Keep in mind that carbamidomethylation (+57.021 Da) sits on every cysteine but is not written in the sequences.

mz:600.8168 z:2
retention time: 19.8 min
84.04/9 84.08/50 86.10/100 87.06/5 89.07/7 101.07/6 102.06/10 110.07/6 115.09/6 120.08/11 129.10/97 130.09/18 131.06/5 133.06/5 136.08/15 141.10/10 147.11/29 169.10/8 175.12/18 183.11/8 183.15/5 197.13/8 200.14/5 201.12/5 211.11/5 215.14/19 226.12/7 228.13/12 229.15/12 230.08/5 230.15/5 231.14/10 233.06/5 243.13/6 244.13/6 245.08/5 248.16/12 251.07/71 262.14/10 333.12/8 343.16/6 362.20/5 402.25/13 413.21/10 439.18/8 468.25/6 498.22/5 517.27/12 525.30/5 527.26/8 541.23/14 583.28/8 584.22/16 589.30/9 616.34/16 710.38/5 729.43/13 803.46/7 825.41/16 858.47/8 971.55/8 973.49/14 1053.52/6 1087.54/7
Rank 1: INDELVDVQR
Conf.: firm, 99%
Elemental formula: C50H85N15O19
Monoisotopic mass: 1199.6146 Da
Bonds covered: 8 of 9
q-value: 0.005
Measured neutral mass: 1199.619 Da
Peaks accounted for: y1 at 175.12, y3 at 402.25, y4 at 517.27, y5 at 616.34, y6 at 729.43, y7 at 858.47, y8 at 973.49, y9 at 1087.54, b2 at 228.13, b3 at 343.16, b2-NH3 at 211.11, a2 at 200.14, Imm-E-H2O at 84.04, Imm-L/I at 86.10, Imm-N at 87.06, Imm-Q at 101.07, Imm-E at 102.06

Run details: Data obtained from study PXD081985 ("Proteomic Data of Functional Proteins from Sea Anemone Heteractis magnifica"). Conditions of this sample: organism: Heteractis magnifica; material: tentacle tissue. For digestion, trypsin was used. These are HCD spectra acquired on Q Exactive.